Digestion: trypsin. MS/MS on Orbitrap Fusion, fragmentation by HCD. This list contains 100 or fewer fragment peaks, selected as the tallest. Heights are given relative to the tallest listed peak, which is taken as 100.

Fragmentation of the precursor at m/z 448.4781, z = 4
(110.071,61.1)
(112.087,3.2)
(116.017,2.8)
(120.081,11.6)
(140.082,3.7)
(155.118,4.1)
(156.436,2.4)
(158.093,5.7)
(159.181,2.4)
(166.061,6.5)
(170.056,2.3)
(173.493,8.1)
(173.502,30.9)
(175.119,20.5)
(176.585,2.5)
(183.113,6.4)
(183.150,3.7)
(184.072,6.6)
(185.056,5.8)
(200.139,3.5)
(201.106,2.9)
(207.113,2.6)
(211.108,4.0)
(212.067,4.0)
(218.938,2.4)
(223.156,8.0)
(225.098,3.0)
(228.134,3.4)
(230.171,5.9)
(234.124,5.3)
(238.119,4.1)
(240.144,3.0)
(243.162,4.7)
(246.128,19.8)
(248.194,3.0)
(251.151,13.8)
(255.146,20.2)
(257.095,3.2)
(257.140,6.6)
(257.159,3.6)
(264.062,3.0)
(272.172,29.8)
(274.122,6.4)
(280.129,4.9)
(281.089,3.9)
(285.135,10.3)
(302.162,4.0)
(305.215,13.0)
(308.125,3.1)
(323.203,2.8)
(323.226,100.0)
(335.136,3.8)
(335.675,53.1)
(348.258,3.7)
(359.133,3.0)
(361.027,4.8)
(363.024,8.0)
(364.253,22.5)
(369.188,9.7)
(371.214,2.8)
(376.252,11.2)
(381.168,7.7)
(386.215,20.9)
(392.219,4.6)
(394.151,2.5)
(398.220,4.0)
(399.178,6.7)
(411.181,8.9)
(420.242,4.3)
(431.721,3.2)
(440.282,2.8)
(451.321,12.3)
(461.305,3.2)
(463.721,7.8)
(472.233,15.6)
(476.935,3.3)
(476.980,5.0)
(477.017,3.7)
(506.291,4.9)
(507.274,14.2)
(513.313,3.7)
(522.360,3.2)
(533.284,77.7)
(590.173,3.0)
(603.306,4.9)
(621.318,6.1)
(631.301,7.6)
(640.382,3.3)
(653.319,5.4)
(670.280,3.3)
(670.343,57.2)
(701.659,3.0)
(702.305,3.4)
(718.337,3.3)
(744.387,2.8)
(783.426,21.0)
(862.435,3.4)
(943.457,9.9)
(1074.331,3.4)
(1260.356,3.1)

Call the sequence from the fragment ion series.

A precursor at m/z 448.4781 with charge 4+ means a neutral mass of 1789.883 Da.

Take water plus a proton (19.018) as the start and read the y series from the C-terminus:
y1 175.119: +156.101 = R
y2 272.172: +97.053 = P
y3 386.215: +114.043 = N
y4 533.284: +147.069 = F
y5 670.343: +137.059 = H
y6 783.426: +113.083 = L/I
y7 943.457: +160.031 = C(+57.02)
From the final y ion to the full peptide (MH+): 847.43 = an unresolved gap

b series read N-terminus first; origin at a proton (1.007):
b1 420.242: +419.235 = D with the terminal +304.21
b2 507.274: +87.032 = S
b3 621.318: +114.044 = N

From b 621.318, y 943.457 and the neutral mass: 227.12 = perhaps A + R, or L/I + N, or Q + V (order unknown)

These steps get as far as [TMTpro]-DSN<227.12>C[Carbamidomethyl]LHFNPR, leaving the gaps open. Read L as L or I.

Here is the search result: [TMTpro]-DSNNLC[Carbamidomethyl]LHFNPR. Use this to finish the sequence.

NL accounts for the 227.12 gap (calc. 227.127).
The peptide's calculated mass is 1789.885 Da.

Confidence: 99%
Fragment ions:
H immonium 110.071
R-NH3 immonium 112.087
F immonium 120.081
y1-NH3 158.093
y1 175.119
NL-CO internal 200.139
LH-CO internal 223.156
NL internal 228.134
LC[Carbamidomethyl]-CO internal 246.128
LH internal 251.151
y2-NH3 255.146
HF-CO internal 257.140
y2 272.172
LC[Carbamidomethyl] internal 274.122
HF internal 285.135
cleaved tag 305.215
y5^2 335.675
y3-NH3 369.188
y3 386.215
y6^2 392.219
LHF internal 398.220
HFN internal 399.178
C[Carbamidomethyl]LH internal 411.181
b1 420.242
y7-NH3^2 463.721
y7^2 472.233
b2 507.274
y4 533.284
b3-H2O 603.306
b3 621.318
y5-NH3 653.319
y5 670.343
b4-NH3 718.337
y6 783.426
y7 943.457